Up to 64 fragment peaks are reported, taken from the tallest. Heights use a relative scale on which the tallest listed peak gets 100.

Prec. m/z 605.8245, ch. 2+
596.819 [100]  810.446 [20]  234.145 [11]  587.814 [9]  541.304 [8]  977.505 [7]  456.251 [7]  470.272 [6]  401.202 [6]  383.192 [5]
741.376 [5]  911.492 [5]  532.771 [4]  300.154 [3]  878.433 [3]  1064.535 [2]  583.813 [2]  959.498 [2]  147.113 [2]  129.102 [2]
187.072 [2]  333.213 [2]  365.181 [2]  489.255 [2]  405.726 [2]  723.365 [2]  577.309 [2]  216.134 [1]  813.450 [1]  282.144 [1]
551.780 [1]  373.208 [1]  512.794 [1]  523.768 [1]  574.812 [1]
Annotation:
p-H2O++	596.819
y7	810.446
y2	234.145
y10++	541.304
b9	977.505
y8++	456.251
y4	470.272
b4	401.202
b4-H2O	383.192
b7	741.376
y8	911.492
b10++	532.771
b3	300.154
b8	878.433
b10	1064.535
b9-H2O	959.498
y1	147.113
y1-H2O	129.102
b2	187.072
y3	333.213
b9++	489.255
y7++	405.726
b7-H2O	723.365
internal PKDHV	577.309
y2-H2O	216.134
b3-H2O	282.144
a4	373.208
y9++	512.794
b10-H2O++	523.768
Best hit: EGLTPKDHVSK
Confidence in the match: 99%
PTMs: none; Molecular formula: C52H87N15O18; Monoisotopic mass: 1209.6354 Da; Observed mass: 1209.634 Da

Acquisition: Sample details: run type: standard. Note that fragmentation was by HCD. The sample consists of synthetic peptides.